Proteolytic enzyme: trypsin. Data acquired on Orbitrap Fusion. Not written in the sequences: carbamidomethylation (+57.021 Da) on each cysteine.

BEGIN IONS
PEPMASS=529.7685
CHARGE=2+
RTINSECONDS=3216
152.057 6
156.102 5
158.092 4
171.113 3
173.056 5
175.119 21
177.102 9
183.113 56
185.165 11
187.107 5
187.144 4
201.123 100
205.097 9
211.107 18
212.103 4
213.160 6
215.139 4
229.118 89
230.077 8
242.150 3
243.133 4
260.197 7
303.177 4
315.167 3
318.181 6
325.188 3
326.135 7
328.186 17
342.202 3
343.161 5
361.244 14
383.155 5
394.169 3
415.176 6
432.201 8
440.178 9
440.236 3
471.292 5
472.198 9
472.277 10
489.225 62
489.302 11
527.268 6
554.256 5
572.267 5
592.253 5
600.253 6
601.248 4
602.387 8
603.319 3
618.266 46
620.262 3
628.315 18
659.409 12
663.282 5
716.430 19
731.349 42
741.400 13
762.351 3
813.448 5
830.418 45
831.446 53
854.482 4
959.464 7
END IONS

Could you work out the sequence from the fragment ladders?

The precursor has m/z 529.7685 and charge 2+, which gives a neutral mass of 1057.522 Da.

y ions in order from the C-terminus, measured from water plus a proton (19.018):
y1 175.119: +156.101 = R
y3 432.201: +257.082 = possibly C(+57.02) + P, or E + Q (order not shown)
y4 489.225: +57.024 = G
y5 618.266: +129.041 = E
y6 731.349: +113.083 = L/I
y7 830.418: +99.069 = V
y8 959.464: +129.046 = E
MH+ exceeds the last y ion by 99.07, corresponding to V

b series, reading in from the N-terminus, initial value a proton (1.007):
b2 229.118: +228.111 = possibly D + L/I, or E + V, or M + P (order not shown)
b3 328.186: +99.068 = V

The steps fix VEVLEG[257.082 Da]R, where a mass stands for residues that they leave open. Leu and Ile weigh the same, so both are written L.

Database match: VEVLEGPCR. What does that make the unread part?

- PC[Carbamidomethyl]: calculated 257.083, observed 257.082
The peptide's calculated mass is 1057.523 Da.

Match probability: 0.99
Peak identities:
- a2, 201.123
- b2, 229.118
- y4, 489.225
- y5, 618.266
- y7, 830.418
- y6, 731.349
- y1, 175.119
- b2-H2O, 211.107
- b3, 328.186
- int. VL-CO, 185.165
- y4-NH3, 472.198
- y3, 432.201
- y8, 959.464
- y5-H2O, 600.253
- y3-NH3, 415.176
- int. VL, 213.160
- int. LE, 243.133
- y1-NH3, 158.092
- int. LE-CO, 215.139
- int. EVL, 342.202
Another precursor seems to contribute: EVDGGLQTIK, charge 2, m/z 530.29; its peaks: y2 260.197, y3 361.244, y4 489.302, y5 602.387, y6 659.409, y7 716.430